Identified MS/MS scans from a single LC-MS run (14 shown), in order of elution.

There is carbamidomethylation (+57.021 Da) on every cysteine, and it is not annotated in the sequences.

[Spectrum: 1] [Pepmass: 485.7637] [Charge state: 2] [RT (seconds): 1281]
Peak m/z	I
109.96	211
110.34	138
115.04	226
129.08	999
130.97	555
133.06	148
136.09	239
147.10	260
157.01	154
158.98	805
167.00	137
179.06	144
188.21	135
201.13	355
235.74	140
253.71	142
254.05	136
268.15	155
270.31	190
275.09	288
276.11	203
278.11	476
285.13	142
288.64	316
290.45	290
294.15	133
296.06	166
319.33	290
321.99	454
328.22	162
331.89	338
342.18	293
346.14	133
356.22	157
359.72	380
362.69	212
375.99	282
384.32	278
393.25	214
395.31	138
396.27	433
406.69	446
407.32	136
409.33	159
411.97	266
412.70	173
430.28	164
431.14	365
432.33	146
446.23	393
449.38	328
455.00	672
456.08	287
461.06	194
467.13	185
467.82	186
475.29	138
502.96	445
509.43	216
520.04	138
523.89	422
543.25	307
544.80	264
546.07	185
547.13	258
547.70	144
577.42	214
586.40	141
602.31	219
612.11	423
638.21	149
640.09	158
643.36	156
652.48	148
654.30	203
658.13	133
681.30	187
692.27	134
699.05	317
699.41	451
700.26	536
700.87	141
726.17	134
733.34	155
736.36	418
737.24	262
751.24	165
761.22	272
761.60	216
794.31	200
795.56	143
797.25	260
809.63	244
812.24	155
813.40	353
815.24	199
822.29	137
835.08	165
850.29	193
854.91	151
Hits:
- ASISYSSKK [0.99]
Modifications: none | Bond coverage: 6 of 8 | Protein: Coagulation factor IX (F9, P16294) | Protein positions: 181-189
Peaks accounted for:
147.10  y1
275.09  y2
449.38  y4
612.11  y5
699.41  y6
812.24  y7
406.69  y7^2+
158.98  b2
129.08  y1-H2O
254.05  b3-H2O
130.97  a2
136.09  Y immonium

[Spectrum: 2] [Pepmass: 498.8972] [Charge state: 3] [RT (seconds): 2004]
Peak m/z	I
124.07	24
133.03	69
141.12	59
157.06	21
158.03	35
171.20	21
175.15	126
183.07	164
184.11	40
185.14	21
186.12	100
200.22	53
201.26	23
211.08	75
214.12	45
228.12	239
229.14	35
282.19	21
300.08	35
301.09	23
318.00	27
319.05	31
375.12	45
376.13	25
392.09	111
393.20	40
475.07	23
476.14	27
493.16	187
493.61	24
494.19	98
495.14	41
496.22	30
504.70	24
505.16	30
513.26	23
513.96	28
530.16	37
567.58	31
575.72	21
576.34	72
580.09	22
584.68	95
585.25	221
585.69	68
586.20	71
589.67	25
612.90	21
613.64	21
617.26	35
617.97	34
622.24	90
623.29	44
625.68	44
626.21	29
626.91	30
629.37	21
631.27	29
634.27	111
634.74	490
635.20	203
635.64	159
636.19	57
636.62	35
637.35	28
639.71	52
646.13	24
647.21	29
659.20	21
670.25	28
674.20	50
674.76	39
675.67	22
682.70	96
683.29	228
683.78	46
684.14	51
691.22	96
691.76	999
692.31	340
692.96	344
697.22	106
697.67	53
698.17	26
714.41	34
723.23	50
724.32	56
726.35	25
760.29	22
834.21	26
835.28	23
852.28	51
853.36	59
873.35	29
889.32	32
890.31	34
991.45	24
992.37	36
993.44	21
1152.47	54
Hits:
- INVCRETETGCR [0.99]
Modifications: only the fixed ones | Bond coverage: 10 of 11 | Protein: Murinoglobulin-1 (Mug1, P28665) | Protein positions: 266-277
Peaks accounted for:
175.15  y1
392.09  y3
493.16  y4
622.24  y5
723.23  y6
852.28  y7
504.70  y8^2+
584.68  y9^2+
634.74  y10^2+
691.76  y11^2+
228.12  b2
873.35  b7
157.06  y1-H2O
158.03  y1-NH3
375.12  y3-NH3
476.14  y4-NH3
211.08  b2-NH3
682.70  y11-NH3^2+ or y11-H2O^2+
393.20  y3 M+1
623.29  y5 M+1

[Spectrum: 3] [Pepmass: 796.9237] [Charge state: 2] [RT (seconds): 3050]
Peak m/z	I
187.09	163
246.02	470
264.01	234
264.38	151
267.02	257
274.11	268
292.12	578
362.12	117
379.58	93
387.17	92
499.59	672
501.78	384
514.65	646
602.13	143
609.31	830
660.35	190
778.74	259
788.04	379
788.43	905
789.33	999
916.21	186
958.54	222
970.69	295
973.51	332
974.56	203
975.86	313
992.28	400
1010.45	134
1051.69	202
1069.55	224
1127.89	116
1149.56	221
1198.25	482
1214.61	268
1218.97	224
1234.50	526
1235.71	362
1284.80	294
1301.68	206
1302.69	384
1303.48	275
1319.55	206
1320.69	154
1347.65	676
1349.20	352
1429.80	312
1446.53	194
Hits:
- QYSAAVGRGESAGIVK [0.90]
Modifications: none | Bond coverage: 5 of 15 | Protein: Inter alpha-trypsin inhibitor, heavy chain 4 (Itih4, A6X935) | Protein positions: 104-119
Peaks accounted for:
246.02  y2
973.51  y10
1214.61  y13
1301.68  y14
292.12  b2
1234.50  b13
1347.65  b14
274.11  b2-H2O
362.12  b3-NH3
602.13  b6-H2O
660.35  b7-NH3
264.01  a2
1149.56  a12
788.04  prec-H2O^2+
974.56  y10 M+1

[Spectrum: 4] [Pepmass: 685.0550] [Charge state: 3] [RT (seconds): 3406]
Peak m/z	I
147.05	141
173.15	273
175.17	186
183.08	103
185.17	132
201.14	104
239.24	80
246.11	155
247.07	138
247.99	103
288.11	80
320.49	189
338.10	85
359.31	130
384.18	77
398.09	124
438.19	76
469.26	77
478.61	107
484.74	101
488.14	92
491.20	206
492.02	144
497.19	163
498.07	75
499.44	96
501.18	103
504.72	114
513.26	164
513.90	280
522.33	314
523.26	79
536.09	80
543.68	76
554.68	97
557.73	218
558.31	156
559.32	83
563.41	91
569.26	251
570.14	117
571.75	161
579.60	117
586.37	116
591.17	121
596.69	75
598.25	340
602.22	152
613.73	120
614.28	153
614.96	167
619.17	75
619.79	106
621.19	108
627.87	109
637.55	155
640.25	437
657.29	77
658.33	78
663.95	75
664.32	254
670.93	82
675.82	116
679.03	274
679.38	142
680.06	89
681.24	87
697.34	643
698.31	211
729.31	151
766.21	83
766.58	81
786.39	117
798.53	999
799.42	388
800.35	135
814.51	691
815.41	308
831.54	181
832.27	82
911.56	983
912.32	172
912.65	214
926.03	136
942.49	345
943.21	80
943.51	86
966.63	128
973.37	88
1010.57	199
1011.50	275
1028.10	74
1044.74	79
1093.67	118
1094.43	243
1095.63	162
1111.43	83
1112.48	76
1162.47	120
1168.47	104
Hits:
- RQVLTSEKTVLTGASGHLR [0.99]
Modifications: none | Bond coverage: 13 of 18 | Protein: Complement C3 (C3, P01027) | Protein positions: 67-85
Peaks accounted for:
175.17  y1
288.11  y2
569.26  y5
640.25  y6
697.34  y7
798.53  y8
911.56  y9
1010.57  y10
384.18  b3
598.25  b5
814.51  b7
942.49  b8
522.33  b9^2+
571.75  b10^2+
543.68  b16^3+
469.26  a4
657.29  a6
786.39  b15^2+ or a7
570.14  y5 M+1
698.31  y7 M+1
799.42  y8 M+1
815.41  b7 M+1

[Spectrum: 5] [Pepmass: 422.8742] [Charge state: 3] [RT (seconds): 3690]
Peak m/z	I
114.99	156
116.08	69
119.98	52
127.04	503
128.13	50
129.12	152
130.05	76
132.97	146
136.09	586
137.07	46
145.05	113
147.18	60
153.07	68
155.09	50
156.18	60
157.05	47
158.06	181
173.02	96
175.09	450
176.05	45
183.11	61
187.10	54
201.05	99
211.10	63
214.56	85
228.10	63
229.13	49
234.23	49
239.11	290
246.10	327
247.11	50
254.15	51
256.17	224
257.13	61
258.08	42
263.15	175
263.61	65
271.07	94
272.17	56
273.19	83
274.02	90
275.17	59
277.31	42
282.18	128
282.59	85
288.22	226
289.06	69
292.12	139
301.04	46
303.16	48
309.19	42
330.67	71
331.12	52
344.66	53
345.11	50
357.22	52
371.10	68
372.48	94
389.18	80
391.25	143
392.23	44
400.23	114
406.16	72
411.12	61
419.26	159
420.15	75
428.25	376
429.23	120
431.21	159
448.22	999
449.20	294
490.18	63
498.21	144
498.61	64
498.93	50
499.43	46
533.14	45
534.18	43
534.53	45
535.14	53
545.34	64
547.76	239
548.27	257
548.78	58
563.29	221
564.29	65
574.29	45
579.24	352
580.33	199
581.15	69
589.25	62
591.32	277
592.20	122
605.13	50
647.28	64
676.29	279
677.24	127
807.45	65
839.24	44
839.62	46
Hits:
- GDVRYPMCIR [0.99]
Modifications: only the fixed ones | Bond coverage: 8 of 9 | Protein: Coagulation factor XIII B chain (F13b, Q07968) | Protein positions: 509-518
Peaks accounted for:
175.09  y1
288.22  y2
448.22  y3
579.24  y4
676.29  y5
498.21  y7^2+
548.27  y8^2+
173.02  b2
428.25  b4
214.56  b4^2+
591.32  b5
344.66  b6^2+
158.06  y1-NH3
431.21  y3-NH3
254.15  b3-H2O
145.05  a2
400.23  a4
136.09  Y immonium
429.23  b4 M+1
449.20  y3 M+1
592.20  b5 M+1
677.24  y5 M+1

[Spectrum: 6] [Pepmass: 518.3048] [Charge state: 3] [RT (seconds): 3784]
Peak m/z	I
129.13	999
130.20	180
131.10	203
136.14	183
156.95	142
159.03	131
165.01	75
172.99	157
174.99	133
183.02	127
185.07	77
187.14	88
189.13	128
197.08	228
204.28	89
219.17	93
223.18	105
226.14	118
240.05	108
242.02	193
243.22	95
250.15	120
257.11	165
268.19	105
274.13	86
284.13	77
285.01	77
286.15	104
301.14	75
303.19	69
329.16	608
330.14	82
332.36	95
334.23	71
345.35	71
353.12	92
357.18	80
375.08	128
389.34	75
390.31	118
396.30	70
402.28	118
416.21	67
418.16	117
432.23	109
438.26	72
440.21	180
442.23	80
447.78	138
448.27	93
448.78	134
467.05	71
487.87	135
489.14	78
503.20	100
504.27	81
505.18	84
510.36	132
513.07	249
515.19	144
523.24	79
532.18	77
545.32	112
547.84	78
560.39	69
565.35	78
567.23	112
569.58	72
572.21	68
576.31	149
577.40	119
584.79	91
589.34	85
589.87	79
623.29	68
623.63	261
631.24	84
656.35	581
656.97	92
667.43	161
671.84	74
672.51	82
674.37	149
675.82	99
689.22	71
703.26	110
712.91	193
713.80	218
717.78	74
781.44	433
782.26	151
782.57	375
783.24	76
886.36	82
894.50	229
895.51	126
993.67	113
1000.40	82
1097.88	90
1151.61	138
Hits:
- KLCGTVLGGPKLPGR [0.99]
Modifications: only the fixed ones | Bond coverage: 10 of 14 | Protein: Cathepsin B (Ctsb, P10605) | Protein positions: 57-71
Peaks accounted for:
174.99  y1
329.16  y3
165.01  y3^2+
442.23  y4
667.43  y6
334.23  y6^2+
781.44  y8
894.50  y9
447.78  y9^2+
993.67  y10
1151.61  y12
576.31  y12^2+
656.35  y13^2+
712.91  y14^2+
560.39  b5
886.36  b9
782.26  y8 M+1
895.51  y9 M+1

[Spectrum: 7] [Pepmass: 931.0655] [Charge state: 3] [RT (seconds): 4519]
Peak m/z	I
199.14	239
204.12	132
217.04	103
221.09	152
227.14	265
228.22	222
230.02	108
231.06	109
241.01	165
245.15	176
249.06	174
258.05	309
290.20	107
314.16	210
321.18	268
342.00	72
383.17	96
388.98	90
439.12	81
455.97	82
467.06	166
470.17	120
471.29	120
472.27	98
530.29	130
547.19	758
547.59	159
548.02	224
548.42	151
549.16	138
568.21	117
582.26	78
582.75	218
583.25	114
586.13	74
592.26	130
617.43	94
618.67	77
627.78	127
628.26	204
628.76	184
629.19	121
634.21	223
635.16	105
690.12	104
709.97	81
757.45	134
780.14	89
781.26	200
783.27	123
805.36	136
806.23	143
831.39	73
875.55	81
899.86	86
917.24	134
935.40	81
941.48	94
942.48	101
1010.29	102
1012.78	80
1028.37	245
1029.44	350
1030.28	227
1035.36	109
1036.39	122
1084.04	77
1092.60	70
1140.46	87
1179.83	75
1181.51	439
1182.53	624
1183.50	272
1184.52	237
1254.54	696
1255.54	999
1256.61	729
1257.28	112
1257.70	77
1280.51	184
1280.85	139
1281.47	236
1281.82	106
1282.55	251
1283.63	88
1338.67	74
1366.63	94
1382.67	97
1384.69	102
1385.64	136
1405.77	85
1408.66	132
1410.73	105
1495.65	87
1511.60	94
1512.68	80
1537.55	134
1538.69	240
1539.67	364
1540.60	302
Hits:
- FTAAREECSEVQEPESCFSPESSK [0.99]
Modifications: only the fixed ones | Bond coverage: 11 of 23 | Protein: Afamin (Afm, O89020) | Protein positions: 573-596
Peaks accounted for:
321.18  y3
634.21  y6
781.26  y7
941.48  y8
471.29  y8^2+
1028.37  y9
1254.54  y11
627.78  y11^2+
1511.60  y13
806.23  y14^2+
249.06  b2
805.36  b7
1181.51  b10
1280.51  b11
1408.66  b12
1537.55  b13
1010.29  y9-H2O
231.06  b2-H2O
1035.36  b9-NH3
221.09  a2
530.29  b5-NH3 or y5-NH3
547.19  y5 or b5
635.16  y6 M+1
1512.68  y13 M+1

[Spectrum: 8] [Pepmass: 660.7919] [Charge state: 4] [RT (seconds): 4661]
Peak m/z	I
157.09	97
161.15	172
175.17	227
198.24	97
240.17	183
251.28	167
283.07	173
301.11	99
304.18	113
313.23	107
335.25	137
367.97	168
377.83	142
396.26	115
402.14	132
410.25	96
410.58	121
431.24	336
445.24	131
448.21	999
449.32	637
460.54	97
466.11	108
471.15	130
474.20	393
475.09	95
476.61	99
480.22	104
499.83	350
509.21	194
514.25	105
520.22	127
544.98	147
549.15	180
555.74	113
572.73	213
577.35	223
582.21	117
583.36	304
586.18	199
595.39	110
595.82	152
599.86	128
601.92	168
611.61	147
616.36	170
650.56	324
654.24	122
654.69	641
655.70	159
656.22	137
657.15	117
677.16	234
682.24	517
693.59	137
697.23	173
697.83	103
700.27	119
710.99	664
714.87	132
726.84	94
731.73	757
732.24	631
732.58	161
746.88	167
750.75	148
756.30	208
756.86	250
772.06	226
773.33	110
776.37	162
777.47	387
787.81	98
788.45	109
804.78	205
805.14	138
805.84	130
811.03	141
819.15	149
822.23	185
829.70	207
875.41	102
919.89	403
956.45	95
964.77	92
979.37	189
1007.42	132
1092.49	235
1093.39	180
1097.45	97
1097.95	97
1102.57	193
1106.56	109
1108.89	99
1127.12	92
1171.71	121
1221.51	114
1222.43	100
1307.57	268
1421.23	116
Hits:
- FYHPEKDDGMLSKLCHSEMCR [0.99]
Modifications: only the fixed ones | Bond coverage: 13 of 20 | Protein: Complement C3 (C3, P01027) | Protein positions: 1492-1512
Peaks accounted for:
175.17  y1
335.25  y2
466.11  y3
595.39  y4
682.24  y5
979.37  y7
1092.49  y8
1307.57  y10
654.69  y10^2+
776.37  y12^2+
804.78  y13^2+
919.89  y15^2+
1097.45  y18^2+
731.73  y18^3+
777.47  y19^3+
448.21  b3
157.09  y1-H2O
474.20  y11^3+ or b12^3+
710.99  y11^2+ or b12^2+
1093.39  y8 M+1

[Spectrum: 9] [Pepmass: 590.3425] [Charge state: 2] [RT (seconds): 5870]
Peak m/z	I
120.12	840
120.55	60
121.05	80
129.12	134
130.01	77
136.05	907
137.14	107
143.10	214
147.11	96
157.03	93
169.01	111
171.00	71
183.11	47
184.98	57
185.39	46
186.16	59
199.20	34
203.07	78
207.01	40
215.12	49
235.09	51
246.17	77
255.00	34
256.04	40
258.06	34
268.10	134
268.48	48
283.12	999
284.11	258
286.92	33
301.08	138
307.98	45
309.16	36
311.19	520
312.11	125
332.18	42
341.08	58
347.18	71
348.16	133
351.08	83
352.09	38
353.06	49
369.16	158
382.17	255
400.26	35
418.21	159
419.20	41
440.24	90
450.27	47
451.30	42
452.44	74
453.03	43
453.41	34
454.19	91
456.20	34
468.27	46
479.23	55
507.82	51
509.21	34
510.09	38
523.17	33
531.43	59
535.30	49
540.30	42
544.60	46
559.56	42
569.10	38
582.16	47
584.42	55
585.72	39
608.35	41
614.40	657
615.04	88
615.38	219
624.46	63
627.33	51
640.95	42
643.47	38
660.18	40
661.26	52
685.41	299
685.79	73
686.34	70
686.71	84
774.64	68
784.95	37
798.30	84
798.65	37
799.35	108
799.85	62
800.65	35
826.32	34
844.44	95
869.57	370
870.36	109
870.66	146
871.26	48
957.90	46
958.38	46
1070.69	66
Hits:
- FYALAPVATVK [0.99]
Modifications: none | Bond coverage: 8 of 10 | Protein: Gastric triacylglycerol lipase (Lipf, Q9CPP7) | Protein positions: 194-204
Peaks accounted for:
147.11  y1
246.17  y2
347.18  y3
418.21  y4
614.40  y6
685.41  y7
869.57  y9
311.19  b2
382.17  b3
129.12  y1-H2O
283.12  a2
136.05  Y immonium
419.20  y4 M+1

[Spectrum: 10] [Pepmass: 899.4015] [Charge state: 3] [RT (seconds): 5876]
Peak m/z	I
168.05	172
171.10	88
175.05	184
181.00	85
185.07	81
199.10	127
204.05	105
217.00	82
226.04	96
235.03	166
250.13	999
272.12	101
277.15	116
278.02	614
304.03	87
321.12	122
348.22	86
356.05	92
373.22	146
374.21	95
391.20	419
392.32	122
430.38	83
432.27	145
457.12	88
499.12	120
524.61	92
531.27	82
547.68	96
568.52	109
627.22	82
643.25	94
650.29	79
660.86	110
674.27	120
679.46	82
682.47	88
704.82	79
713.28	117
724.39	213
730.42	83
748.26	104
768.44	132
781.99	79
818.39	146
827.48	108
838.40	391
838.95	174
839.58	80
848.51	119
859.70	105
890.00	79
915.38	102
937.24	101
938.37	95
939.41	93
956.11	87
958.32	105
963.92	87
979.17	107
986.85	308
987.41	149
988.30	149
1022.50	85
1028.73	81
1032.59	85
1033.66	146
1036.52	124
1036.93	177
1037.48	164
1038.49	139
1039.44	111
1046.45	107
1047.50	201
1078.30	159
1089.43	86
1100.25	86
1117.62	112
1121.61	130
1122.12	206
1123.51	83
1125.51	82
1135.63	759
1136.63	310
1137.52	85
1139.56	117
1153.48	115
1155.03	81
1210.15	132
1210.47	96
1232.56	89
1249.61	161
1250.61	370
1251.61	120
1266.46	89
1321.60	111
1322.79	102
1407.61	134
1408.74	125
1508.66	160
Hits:
- NYLSM(ox)VGSCCTSANPTVCFVKER [0.99]
Modifications: oxidation on M5 | Bond coverage: 15 of 22 | Protein: Vitamin D-binding protein (Gc, P21614) | Protein positions: 181-203
Peaks accounted for:
175.05  y1
304.03  y2
432.27  y3
531.27  y4
838.40  y6
1135.63  y9
568.52  y9^2+
1249.61  y10
660.86  y11^2+
1407.61  y12
704.82  y12^2+
1508.66  y13
958.32  y16^2+
986.85  y17^2+
1036.52  y18^2+
1153.48  y20^2+
1210.15  y21^2+
278.02  b2
391.20  b3
1232.56  y10-NH3
373.22  b3-H2O
250.13  a2
724.39  b6 or b13^2+
392.32  b3 M+1
1136.63  y9 M+1
1408.74  y12 M+1

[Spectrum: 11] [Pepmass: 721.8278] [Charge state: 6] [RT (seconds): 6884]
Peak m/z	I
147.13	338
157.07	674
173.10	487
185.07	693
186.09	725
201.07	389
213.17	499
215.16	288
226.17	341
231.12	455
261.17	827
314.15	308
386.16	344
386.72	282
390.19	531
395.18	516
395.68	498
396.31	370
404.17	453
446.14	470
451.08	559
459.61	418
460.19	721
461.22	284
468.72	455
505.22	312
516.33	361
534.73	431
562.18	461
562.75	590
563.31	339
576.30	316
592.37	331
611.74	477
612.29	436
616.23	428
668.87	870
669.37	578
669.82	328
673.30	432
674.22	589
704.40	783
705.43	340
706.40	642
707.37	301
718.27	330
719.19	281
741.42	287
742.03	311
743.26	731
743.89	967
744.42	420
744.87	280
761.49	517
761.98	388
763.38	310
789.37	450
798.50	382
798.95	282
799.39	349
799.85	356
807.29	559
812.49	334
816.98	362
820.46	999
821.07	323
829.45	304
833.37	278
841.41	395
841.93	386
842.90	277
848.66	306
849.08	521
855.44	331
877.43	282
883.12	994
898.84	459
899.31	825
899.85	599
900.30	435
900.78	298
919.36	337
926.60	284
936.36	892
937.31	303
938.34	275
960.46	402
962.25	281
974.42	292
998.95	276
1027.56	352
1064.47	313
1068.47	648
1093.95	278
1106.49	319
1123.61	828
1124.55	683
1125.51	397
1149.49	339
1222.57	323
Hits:
- CSKESNTELAEDCEIKHLGQSLDCNANVYMRPWENK [0.99]
Modifications: only the fixed ones | Bond coverage: 13 of 35 | Protein: Kininogen-1 (Kng1, O08677) | Protein positions: 327-362
Peaks accounted for:
147.13  y1
261.17  y2
390.19  y3
576.30  y4
673.30  y5
829.45  y6
960.46  y7
1123.61  y8
1222.57  y9
998.95  y16^2+
505.22  b4
807.29  b7
936.36  b8
468.72  b8^2+
937.31  b8 M+1
1124.55  y8 M+1

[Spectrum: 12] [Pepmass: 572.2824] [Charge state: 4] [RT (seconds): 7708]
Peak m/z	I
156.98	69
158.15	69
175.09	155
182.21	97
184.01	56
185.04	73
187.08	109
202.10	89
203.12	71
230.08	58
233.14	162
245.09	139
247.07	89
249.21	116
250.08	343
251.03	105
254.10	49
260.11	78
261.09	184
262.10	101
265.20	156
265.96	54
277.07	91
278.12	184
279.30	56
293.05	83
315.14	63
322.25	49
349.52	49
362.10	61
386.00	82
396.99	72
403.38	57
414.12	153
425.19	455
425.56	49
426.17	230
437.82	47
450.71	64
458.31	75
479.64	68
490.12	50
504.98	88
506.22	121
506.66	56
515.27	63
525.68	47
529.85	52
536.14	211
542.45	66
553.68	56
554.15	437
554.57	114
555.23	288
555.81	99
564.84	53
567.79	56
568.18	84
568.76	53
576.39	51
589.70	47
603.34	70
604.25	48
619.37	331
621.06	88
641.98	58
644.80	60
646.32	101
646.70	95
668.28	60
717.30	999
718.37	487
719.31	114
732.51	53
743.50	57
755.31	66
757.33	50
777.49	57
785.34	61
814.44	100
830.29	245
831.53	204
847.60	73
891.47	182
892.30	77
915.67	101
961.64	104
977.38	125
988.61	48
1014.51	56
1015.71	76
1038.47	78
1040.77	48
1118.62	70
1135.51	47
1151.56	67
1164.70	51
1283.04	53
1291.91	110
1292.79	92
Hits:
- NYAEAKDVFLGTFLYEYSR [0.99]
Modifications: none | Bond coverage: 10 of 18 | Protein: Albumin (Alb, P07724) | Protein positions: 342-360
Peaks accounted for:
175.09  y1
425.19  y3
554.15  y4
717.30  y5
830.29  y6
977.38  y7
1135.51  y9
278.12  b2
891.47  b8
1038.47  b9
1151.56  b10
576.39  b10^2+
785.34  b14^2+
245.09  y2-NH3
536.14  y4-H2O
260.11  b2-H2O
261.09  b2-NH3
646.32  b12-H2O^2+
250.08  a2
718.37  y5 M+1
892.30  b8 M+1

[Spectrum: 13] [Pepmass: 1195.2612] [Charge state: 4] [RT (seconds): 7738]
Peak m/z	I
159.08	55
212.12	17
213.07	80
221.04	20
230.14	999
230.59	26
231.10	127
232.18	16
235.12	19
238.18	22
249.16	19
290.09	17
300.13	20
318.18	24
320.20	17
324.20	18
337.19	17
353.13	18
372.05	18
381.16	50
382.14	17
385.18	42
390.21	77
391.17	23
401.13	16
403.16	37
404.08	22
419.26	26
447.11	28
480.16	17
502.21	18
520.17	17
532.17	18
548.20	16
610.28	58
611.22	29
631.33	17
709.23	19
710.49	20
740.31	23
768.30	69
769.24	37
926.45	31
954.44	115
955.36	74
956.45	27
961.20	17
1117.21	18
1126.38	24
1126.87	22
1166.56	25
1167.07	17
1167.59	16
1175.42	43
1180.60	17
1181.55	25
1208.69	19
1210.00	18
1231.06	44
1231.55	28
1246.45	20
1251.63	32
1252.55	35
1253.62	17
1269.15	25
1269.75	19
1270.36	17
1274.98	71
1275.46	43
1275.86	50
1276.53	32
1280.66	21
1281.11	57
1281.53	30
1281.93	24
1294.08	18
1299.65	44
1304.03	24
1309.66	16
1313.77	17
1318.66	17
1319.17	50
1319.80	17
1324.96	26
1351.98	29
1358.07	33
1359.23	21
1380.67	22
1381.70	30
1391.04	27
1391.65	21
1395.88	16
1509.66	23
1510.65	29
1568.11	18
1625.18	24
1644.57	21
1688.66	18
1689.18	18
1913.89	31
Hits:
- DTWVEHWPEAEECQDQKYQKQCEELGAFTESMVVYGCPN [0.99]
Modifications: only the fixed ones | Bond coverage: 12 of 38 | Protein: Complement C3 (C3, P01027) | Protein positions: 1625-1663
Peaks accounted for:
230.14  y2
390.21  y3
447.11  y4
610.28  y5
403.16  b3
631.33  b5
768.30  b6
954.44  b7
1251.63  b10
1380.67  b11
1509.66  b12
1166.56  b18^2+
213.07  y2-NH3
926.45  a7
159.08  W immonium
391.17  y3 M+1
611.22  y5 M+1
769.24  b6 M+1
955.36  b7 M+1

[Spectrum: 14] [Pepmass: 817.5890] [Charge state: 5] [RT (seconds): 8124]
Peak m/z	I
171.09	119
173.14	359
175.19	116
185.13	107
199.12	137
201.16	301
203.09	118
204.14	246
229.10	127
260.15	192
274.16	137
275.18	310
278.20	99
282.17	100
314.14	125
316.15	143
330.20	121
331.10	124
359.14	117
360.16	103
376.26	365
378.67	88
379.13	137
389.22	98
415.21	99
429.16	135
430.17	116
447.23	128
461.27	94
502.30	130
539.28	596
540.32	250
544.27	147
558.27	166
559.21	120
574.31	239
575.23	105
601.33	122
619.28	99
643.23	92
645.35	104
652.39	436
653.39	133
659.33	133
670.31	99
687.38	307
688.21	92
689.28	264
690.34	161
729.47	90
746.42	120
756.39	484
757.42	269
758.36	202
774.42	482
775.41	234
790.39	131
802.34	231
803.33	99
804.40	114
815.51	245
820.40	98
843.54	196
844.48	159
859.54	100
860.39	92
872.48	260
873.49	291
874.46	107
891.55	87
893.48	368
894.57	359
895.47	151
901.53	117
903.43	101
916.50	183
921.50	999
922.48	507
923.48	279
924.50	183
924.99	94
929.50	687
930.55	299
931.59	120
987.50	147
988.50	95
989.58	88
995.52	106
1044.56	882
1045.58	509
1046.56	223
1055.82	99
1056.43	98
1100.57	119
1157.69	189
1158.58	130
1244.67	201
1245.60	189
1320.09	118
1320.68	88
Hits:
- GRVTCISFPTTEDCIVAIMKGDADAMSLDGGYIYTAGK [0.99]
Modifications: only the fixed ones | Bond coverage: 16 of 37 | Protein: Lactotransferrin (Ltf, P08071) | Protein positions: 385-422
Peaks accounted for:
204.14  y2
275.18  y3
376.26  y4
539.28  y5
652.39  y6
815.51  y7
872.48  y8
929.50  y9
1044.56  y10
1157.69  y11
1244.67  y12
574.31  b5
687.38  b6
774.42  b7
921.50  b8
461.27  b8^2+
1320.09  b24^2+
670.31  b6-NH3
756.39  b7-H2O
746.42  a7
893.48  a8
540.32  y5 M+1
575.23  b5 M+1
653.39  y6 M+1
688.21  b6 M+1
775.41  b7 M+1
922.48  b8 M+1
930.55  y9 M+1
1045.58  y10 M+1
1158.58  y11 M+1
1245.60  y12 M+1

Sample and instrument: The sample was sourced from Mus musculus. Proteins were digested with trypsin. MS2 resolution: low (0.5 m/z tolerance).